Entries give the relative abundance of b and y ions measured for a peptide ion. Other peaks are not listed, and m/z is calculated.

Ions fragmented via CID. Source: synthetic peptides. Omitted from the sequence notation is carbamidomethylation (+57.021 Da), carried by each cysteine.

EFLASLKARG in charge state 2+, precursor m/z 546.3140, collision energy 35
232.140;67 y2
272.682;34 y5++
277.118;348 b2
303.178;270 y3
316.198;123 y6++
351.716;247 y7++
390.202;202 b3
395.229;22 b7++
408.259;999 y8++
431.272;494 y4
461.239;90 b4
481.793;730 y9++
508.798;348 b9++
631.389;977 y6
661.356;56 b6
702.426;954 y7
789.451;101 b7
815.510;550 y8
860.488;67 b8
962.578;11 y9

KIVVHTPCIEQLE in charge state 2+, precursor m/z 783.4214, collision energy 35
261.145;40 y2
341.255;40 b3
389.203;40 y3
440.323;80 b4
518.246;50 y4
524.802;30 b9++
577.382;150 b5
589.324;70 b10++
613.298;30 y10++
631.330;40 y5
653.353;639 b11++
662.832;40 y11++
678.430;300 b6
709.895;999 b12++
719.374;60 y12++
775.482;470 b7
888.413;380 y7
935.513;30 b8
989.461;160 y8
1048.597;220 b9
1126.520;150 y9
1177.640;200 b10
1225.588;100 y10
1305.698;70 b11
1324.657;60 y11
1437.741;40 y12

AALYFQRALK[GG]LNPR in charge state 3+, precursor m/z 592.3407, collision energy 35
256.166;90 b3
272.172;60 y2
371.222;40 y5++
386.215;100 y3
419.229;50 b4
425.732;20 b7++
427.764;30 y6++
461.251;50 b8++
499.299;200 y4
517.793;30 b9++
541.333;140 y8++
566.297;50 b5
605.362;180 y9++
638.862;80 b10++
678.897;999 y10++
694.356;20 b6
695.404;20 b11++
741.437;90 y5
752.425;60 b12++
760.428;549 y11++
816.970;460 y12++
850.457;20 b7
852.489;20 y13++
854.521;20 y6
921.494;40 b8
925.558;10 y7
1034.578;110 b9

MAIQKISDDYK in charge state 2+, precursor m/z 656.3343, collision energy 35
203.085;50 b2
310.176;699 y2
316.169;90 b3
370.677;10 y6++
425.203;270 y3
444.228;110 b4
498.753;30 y8++
540.230;60 y4
555.295;380 y9++
572.323;70 b5
590.814;160 y10++
627.262;330 y5
685.407;210 b6
740.346;420 y6
772.439;50 b7
868.441;370 y7
887.466;350 b8
996.500;180 y8
1002.492;999 b9
1109.584;60 y9
1165.556;90 b10
1180.621;20 y10

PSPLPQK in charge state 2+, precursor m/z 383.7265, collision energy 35
147.113;20 y1
185.092;360 b2
291.684;130 y5++
335.200;120 y6++
372.224;120 y3
395.229;30 b4
485.308;10 y4
582.361;999 y5
620.340;30 b6
669.393;90 y6

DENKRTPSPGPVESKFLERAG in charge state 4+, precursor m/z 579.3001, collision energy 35
216.614;70 y4++
245.077;40 b2
303.178;50 y3
346.690;90 y6++
372.685;10 b6++
410.737;40 y7++
411.559;40 y11+++
432.220;240 y4
454.253;490 y8++
462.917;140 y13+++
464.728;30 b8++
469.900;10 b13+++
487.215;10 b4
491.928;20 y14+++
498.911;20 b14+++
518.775;450 y9++
524.279;50 y15+++
541.765;180 b10++
545.304;460 y5
557.962;30 y16+++
568.309;80 y10++
590.632;130 b16+++
609.995;70 y17+++
616.835;100 y11++
628.327;60 b17+++
639.826;200 b12++
643.316;30 b5
645.346;90 y12++
652.694;90 y18+++
671.341;20 b18+++
690.708;300 y19+++
692.373;919 y6
693.872;599 y13++
704.347;999 b13++
723.375;10 b19+++
733.722;30 y20+++
737.388;60 y14++
744.363;30 b6
747.863;180 b14++
785.915;70 y15++
811.910;400 b15++
820.468;40 y7
836.439;20 y16++
907.500;30 y8
928.448;30 b8

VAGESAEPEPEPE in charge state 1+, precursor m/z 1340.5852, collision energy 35
471.209;120 y4
600.251;10 y5
644.289;120 b7
697.304;999 y6
741.341;40 b8
826.346;100 y7
870.384;609 b9
897.384;50 y8
967.437;40 b10
984.416;70 y9
1096.479;859 b11
1113.458;10 y10
1170.480;160 y11
1193.532;40 b12

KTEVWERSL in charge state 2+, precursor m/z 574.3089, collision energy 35
219.134;10 y2
230.150;60 b2
322.674;30 b5++
359.193;50 b3
375.235;170 y3
458.261;90 b4
465.246;110 b7++
504.278;210 y4
508.762;150 b8++
510.261;10 y8++
644.340;50 b5
690.357;739 y5
773.383;80 b6
789.425;440 y6
918.468;619 y7
929.484;10 b7
1019.516;999 y8

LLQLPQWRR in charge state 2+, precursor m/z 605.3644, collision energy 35
175.119;129 y1
227.175;290 b2
331.220;64 y2
355.234;999 b3
371.709;354 y5++
428.251;258 y6++
468.318;226 b4
492.280;483 y7++
517.299;129 y3
518.309;97 b8++
548.822;548 y8++
565.371;161 b5
645.358;64 y4
693.429;64 b6
742.411;774 y5
855.495;129 y6
879.509;64 b7
983.553;129 y7
1035.610;741 b8

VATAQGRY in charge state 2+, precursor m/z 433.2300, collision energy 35
171.113;330 b2
182.081;110 y1
262.135;40 y4++
272.160;170 b3
297.653;50 y5++
338.182;30 y2
343.198;250 b4
348.177;639 y6++
383.696;60 y7++
395.204;470 y3
471.256;150 b5
523.262;639 y4
528.278;40 b6
594.299;350 y5
684.379;130 b7
695.347;999 y6
766.384;100 y7

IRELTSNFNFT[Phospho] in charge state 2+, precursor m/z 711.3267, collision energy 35
270.192;60 b2
347.100;210 y2
399.235;90 b3
407.725;40 b7++
461.143;230 y3
481.259;50 b8++
512.319;330 b4
538.280;150 b9++
608.212;380 y4
611.814;999 b10++
613.367;549 b5
654.785;659 y10++
700.399;220 b6
722.255;50 y5
809.287;210 y6
814.442;270 b7
910.334;180 y7
961.510;350 b8
1023.418;60 y8
1075.553;300 b9
1152.461;60 y9
1222.621;80 b10
1308.562;20 y10

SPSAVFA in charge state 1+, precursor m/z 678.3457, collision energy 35
237.123;20 y2
272.124;20 b3
343.161;130 b4
407.229;60 y4
442.230;999 b5
589.298;679 b6

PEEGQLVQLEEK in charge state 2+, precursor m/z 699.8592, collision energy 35
227.103;290 b2
276.155;240 y2
356.145;380 b3
373.208;20 y6++
405.198;160 y3
413.167;180 b4
429.750;100 y7++
493.779;70 y8++
518.282;490 y4
522.290;20 y9++
541.225;330 b5
586.812;320 y10++
646.341;979 y5
651.333;120 y11++
654.309;549 b6
745.409;999 y6
753.378;460 b7
858.493;929 y7
881.436;260 b8
986.552;190 y8
994.520;210 b9
1043.573;839 y9
1123.563;340 b10
1172.616;979 y10
1252.606;200 b11
1301.658;160 y11

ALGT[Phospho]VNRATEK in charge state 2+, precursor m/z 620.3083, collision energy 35
185.128;80 b2
242.150;60 b3
276.155;160 y2
302.674;10 y5++
359.696;80 y6++
377.203;230 y3
396.692;140 b7++
409.230;80 y7++
423.164;80 b4
432.210;30 b8++
448.240;270 y4
482.734;20 b9++
499.737;80 y8++
522.232;40 b5
528.248;500 y9++
547.255;40 b10++
584.790;330 y10++
604.341;130 y5
636.275;20 b6
718.384;929 y6
792.376;210 b7
817.453;999 y7
863.414;160 b8
964.461;110 b9
998.467;10 y8
1055.488;100 y9
1093.504;360 b10